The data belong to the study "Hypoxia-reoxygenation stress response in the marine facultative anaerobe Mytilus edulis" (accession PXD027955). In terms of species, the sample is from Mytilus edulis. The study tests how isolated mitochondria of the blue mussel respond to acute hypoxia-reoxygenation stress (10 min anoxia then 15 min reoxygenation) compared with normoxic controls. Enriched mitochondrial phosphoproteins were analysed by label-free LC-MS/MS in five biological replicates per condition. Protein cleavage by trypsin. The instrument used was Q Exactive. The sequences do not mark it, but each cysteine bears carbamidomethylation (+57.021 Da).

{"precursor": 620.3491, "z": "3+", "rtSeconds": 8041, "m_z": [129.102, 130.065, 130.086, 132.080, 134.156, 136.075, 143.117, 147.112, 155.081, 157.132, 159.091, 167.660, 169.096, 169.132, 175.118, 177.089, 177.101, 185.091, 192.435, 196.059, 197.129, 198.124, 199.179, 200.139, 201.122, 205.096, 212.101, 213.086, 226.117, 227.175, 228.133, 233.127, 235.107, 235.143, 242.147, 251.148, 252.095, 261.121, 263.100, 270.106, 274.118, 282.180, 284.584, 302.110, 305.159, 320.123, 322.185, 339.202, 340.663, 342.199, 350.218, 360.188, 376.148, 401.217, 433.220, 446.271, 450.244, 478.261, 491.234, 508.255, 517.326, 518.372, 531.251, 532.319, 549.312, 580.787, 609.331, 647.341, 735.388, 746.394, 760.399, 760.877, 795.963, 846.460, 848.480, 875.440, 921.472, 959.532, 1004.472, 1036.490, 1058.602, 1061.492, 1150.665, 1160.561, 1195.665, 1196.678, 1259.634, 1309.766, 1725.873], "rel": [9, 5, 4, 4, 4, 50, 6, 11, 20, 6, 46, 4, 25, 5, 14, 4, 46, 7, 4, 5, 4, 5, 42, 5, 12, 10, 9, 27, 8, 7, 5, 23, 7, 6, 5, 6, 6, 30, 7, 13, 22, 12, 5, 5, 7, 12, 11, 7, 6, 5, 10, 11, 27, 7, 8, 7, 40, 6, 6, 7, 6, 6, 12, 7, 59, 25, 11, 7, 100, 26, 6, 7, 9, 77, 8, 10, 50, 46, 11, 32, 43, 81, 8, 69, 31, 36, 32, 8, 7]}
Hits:
#1 GPDPAIIHVLPQIWFR (99%)
Mods: none
Error: +0.1 ppm
Observed mass: 1858.025 Da
Residues the ladder does not order: G1-P2, P4-I7, P11-W14
Ion assignments:
y6: 846.46
y7: 959.53
Imm-W: 159.09
y8: 1058.60
y9 isotope: 1196.68
y9: 1195.67
b2: 155.08
y1: 175.12
b3: 270.11
internal PAI: 282.18
y2: 322.19
internal IHV: 350.22
internal LPQ: 339.20
y2-NH3: 305.16
internal PAIIH: 532.32
b8++: 401.22
y3-NH3: 491.23
b3-H2O: 252.10
Further peaks fit a co-eluting peptide: ILDPYVVGEEHYTVAR, charge 3, m/z 620.99; its peaks: b2 227.18, b3 342.20, y4 446.27, y5 609.33, y6 746.39, y8 1004.47, y9 1061.49, y10 1160.56, y11 1259.63